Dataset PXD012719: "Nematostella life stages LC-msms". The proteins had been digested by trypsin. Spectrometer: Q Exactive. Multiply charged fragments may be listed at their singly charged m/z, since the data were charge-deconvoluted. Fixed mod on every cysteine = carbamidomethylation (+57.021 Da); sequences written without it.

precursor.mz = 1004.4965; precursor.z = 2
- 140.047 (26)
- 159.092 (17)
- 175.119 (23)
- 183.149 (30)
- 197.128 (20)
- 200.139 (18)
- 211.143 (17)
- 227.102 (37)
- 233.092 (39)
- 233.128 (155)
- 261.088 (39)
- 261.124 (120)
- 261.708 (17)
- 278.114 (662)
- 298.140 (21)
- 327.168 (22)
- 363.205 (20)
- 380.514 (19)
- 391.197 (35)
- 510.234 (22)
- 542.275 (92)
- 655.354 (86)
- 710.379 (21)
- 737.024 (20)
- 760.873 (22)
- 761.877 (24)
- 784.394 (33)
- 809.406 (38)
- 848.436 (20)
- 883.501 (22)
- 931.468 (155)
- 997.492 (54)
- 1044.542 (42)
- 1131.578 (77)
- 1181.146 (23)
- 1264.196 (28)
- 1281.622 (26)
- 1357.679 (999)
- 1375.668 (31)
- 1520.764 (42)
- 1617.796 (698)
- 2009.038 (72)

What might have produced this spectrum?
YNLPYPESIFEIGYFR (0.99)

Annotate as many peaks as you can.
y1 at 175.119, y4 at 542.275, y5 at 655.354, y6 at 784.394, y7 at 931.468, y8 at 1044.542, y9 at 1131.578, y11 at 1357.679, y12^2+ at 760.873, y13 at 1617.796, y13^2+ at 809.406, b2 at 278.114, b3 at 391.197, b2-NH3 at 261.088, a3 at 363.205, int. LP-CO at 183.149, int. LP at 211.143, int. PE at 227.102, int. PY-CO at 233.128, int. PY at 261.124

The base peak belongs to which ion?
The peak at m/z 1357.679 belongs to y11, i.e. the last 11 residues (PESIFEIGYFR), charge 1+.

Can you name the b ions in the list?
b2 and b3.